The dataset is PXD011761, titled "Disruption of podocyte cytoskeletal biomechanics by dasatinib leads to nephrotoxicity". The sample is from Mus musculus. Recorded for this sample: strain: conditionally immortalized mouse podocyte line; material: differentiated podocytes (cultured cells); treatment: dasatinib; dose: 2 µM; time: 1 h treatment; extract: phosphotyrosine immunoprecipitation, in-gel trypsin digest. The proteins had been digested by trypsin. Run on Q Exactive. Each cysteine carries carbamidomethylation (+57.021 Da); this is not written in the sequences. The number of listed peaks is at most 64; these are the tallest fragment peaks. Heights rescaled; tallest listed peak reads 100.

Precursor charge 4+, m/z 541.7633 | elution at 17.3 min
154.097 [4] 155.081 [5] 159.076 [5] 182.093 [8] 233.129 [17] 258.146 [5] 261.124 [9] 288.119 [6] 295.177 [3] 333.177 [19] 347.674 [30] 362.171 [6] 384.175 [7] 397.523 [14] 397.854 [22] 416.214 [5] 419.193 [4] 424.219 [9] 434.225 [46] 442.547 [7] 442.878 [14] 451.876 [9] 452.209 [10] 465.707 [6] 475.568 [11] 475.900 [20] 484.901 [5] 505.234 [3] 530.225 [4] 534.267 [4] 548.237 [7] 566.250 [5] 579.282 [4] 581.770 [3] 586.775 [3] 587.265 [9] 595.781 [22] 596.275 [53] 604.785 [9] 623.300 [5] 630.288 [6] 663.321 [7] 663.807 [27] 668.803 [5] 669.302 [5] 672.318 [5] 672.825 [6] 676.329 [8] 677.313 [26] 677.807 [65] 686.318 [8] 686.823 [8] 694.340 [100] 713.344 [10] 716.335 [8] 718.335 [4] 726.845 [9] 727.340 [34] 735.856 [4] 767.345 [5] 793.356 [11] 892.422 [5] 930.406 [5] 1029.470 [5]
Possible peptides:
* QALEHKDRDDYVPYTGEK (prob. 0.90)
PTMs: none
Calculated mass: 2163.0233 Da
Cleavages seen: 5 of 17
Measured neutral mass: 2163.024 Da
Order not shown by the fragments: Q1-D10, P13-Y14, G16-K18
Labelled peaks: y3 at 333.177; y4 at 434.225; y6 at 694.340; y6++ at 347.674; b10++ at 604.785; b11++ at 686.318; b12++ at 735.856; y2-H2O at 258.146; y4-H2O at 416.214; y6-H2O at 676.329; y6-NH3 at 677.313; b2-H2O at 182.093; b3-H2O at 295.177; b4-H2O at 424.219; b10-H2O++ at 595.781; b10-NH3++ at 596.275; b11-NH3++ at 677.807; b12-H2O++ at 726.845; b12-NH3++ at 727.340; int(TG) at 159.076; int(PY-CO) at 233.129; int(PY) at 261.124; int(TGE) at 288.119; int(PYT) at 362.171; int(PYTG) at 419.193; int(PYTGE) at 548.237; b11++ iso1 at 686.823